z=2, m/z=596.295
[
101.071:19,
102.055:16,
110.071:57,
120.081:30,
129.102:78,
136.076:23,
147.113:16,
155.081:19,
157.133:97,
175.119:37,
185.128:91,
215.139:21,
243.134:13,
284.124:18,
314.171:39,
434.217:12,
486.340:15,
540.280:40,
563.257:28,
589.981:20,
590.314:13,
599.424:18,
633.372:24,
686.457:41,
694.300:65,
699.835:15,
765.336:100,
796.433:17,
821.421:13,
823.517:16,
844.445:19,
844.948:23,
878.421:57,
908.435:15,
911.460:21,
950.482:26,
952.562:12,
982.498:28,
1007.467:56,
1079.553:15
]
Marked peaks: 765.336 = y6, 157.133 = a2, 185.128 = b2, 694.300 = y5, 878.421 = y7, 1007.467 = y8, 314.171 = b3, 175.119 = y1, 563.257 = y4, 215.139 = int LE-CO, 102.055 = imm. E, 243.134 = int LE, 434.217 = y3
Best match: ALELAMEC[+57.0215]VR
Confidence in the match: high, 99%
Could also be: none in contention
PTMs: carbamidomethylation on C8 | Theoretical neutral mass: 1190.5788 Da | Cleavages seen: 7 of 9 | Observed mass: 1190.575 Da

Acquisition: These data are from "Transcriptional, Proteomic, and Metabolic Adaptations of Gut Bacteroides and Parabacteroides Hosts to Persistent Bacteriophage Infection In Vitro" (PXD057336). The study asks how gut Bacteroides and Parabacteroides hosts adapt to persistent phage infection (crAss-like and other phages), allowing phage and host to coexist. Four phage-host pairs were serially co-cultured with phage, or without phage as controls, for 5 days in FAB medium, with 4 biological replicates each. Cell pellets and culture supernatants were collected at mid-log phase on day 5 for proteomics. Digest: trypsin. Instrument: Orbitrap Exploris 480, HCD.